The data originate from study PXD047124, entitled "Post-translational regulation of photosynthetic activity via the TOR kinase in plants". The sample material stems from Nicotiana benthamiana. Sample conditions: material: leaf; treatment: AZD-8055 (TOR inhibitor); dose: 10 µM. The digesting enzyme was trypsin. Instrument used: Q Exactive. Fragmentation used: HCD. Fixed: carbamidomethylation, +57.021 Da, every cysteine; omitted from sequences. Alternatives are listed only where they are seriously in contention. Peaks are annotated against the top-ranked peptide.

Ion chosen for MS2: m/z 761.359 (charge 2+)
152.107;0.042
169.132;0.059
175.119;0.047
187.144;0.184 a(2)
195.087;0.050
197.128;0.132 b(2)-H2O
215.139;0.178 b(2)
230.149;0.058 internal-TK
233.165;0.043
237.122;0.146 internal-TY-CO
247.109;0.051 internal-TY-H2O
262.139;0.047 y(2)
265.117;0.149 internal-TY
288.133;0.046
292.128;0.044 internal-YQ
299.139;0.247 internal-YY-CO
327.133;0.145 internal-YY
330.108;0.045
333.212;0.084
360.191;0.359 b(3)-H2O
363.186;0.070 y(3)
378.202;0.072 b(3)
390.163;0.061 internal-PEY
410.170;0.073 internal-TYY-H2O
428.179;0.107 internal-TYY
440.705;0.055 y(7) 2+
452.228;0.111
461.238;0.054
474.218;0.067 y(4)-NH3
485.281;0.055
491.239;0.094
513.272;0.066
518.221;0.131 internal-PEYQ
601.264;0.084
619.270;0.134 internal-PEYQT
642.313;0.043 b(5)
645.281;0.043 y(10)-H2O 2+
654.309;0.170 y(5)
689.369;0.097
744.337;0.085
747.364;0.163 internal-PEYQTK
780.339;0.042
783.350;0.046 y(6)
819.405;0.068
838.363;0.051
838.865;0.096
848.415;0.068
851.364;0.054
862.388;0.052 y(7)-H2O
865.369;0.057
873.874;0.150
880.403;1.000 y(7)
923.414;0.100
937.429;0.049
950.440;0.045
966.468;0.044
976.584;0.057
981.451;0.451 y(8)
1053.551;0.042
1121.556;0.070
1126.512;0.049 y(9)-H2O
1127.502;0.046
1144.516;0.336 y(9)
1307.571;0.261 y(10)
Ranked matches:
- LTYYTPEYQTKD | 99%
Mods: none; Matched intensity: 71%; Cleavages seen: 8 of 11; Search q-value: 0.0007